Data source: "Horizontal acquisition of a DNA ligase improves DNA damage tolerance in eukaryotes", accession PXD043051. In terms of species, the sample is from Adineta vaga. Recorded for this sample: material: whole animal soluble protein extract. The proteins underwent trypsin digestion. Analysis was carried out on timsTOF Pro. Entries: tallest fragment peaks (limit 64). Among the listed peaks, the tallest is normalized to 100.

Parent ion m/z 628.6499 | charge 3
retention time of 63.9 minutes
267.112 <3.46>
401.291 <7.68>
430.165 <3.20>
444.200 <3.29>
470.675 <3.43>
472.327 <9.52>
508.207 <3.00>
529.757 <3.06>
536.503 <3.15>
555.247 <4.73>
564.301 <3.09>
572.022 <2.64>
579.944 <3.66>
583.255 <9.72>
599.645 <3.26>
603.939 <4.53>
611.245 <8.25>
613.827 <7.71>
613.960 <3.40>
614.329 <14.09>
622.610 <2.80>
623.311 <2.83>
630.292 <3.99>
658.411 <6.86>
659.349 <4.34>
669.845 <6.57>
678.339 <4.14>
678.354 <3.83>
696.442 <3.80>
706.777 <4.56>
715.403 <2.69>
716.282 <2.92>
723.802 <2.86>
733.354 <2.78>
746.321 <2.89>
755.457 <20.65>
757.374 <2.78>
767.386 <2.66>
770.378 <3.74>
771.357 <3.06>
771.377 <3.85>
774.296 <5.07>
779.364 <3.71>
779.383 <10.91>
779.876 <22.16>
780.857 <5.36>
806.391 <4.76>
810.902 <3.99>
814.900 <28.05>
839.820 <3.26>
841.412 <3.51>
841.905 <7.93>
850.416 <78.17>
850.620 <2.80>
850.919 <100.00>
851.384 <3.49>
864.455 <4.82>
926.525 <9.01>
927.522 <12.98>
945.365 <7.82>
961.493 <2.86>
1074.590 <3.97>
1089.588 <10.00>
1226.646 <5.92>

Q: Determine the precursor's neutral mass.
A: Result 1882.928 Da; calc: (m/z − 1.00728) × 3.

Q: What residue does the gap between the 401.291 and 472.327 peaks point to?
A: The gap is 71.036, which matches alanine (A), residue mass 71.037.

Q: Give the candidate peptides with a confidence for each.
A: AIAASDEHYGNPWALLR [99%]

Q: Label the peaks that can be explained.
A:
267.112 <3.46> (internal-EH)
401.291 <7.68> (y3)
430.165 <3.20> (unknown)
444.200 <3.29> (unknown)
470.675 <3.43> (unknown)
472.327 <9.52> (y4)
508.207 <3.00> (unknown)
529.757 <3.06> (unknown)
536.503 <3.15> (unknown)
555.247 <4.73> (unknown)
564.301 <3.09> (unknown)
572.022 <2.64> (unknown)
579.944 <3.66> (unknown)
583.255 <9.72> (unknown)
599.645 <3.26> (unknown)
603.939 <4.53> (unknown)
611.245 <8.25> (unknown)
613.827 <7.71> (y10 2+)
613.960 <3.40> (unknown)
614.329 <14.09> (unknown)
622.610 <2.80> (unknown)
623.311 <2.83> (unknown)
630.292 <3.99> (unknown)
658.411 <6.86> (y5)
659.349 <4.34> (unknown)
669.845 <6.57> (y11-NH3 2+)
678.339 <4.14> (unknown)
678.354 <3.83> (y11 2+)
696.442 <3.80> (unknown)
706.777 <4.56> (unknown)
715.403 <2.69> (unknown)
716.282 <2.92> (unknown)
723.802 <2.86> (unknown)
733.354 <2.78> (unknown)
746.321 <2.89> (unknown)
755.457 <20.65> (y6)
757.374 <2.78> (unknown)
767.386 <2.66> (unknown)
770.378 <3.74> (y13-H2O 2+)
771.357 <3.06> (unknown)
771.377 <3.85> (unknown)
774.296 <5.07> (unknown)
779.364 <3.71> (unknown)
779.383 <10.91> (y13 2+)
779.876 <22.16> (unknown)
780.857 <5.36> (unknown)
806.391 <4.76> (y14-NH3 2+)
810.902 <3.99> (unknown)
814.900 <28.05> (y14 2+)
839.820 <3.26> (unknown)
841.412 <3.51> (y15-H2O 2+)
841.905 <7.93> (y15-NH3 2+)
850.416 <78.17> (y15 2+)
850.620 <2.80> (unknown)
850.919 <100.00> (y15 2+ isotope)
851.384 <3.49> (unknown)
864.455 <4.82> (unknown)
926.525 <9.01> (y8)
927.522 <12.98> (unknown)
945.365 <7.82> (unknown)
961.493 <2.86> (unknown)
1074.590 <3.97> (unknown)
1089.588 <10.00> (y9)
1226.646 <5.92> (y10)

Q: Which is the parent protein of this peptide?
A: Allantoate amidinohydrolase (EDS130_LOCUS30420, A0A813XWX9, Adineta ricciae), residues 194 to 210; number of other genes with the same peptide: 1.

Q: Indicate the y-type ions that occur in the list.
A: y3, y4, y5, y6, y8, y9, y10, y11, y13, y14 and y15.